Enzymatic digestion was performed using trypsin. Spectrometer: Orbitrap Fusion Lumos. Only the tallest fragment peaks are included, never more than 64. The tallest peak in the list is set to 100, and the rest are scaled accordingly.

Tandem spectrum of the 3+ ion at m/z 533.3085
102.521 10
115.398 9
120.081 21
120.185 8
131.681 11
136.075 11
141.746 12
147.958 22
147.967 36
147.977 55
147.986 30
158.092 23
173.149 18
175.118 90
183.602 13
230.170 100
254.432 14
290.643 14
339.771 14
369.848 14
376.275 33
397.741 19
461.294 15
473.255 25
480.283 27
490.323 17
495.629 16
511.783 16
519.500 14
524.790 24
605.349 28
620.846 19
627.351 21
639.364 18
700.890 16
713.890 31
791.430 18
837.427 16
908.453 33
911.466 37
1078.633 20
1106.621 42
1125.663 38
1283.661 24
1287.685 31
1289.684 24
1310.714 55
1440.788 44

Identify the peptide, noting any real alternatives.
  (tmt)-QDK(tmt)EFFGLR (prob. 99%)

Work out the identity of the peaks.
120.081: Imm-F | 158.092: y1-NH3 | 175.118: y1 | 230.170: cleaved tag | 473.255: b2 | 480.283: b4(2+) | 620.846: y8(2+) | 627.351: b6(2+) | 639.364: y5 | 1078.633: a5 | 1106.621: b5 | 1125.663: y7 | 1310.714: b7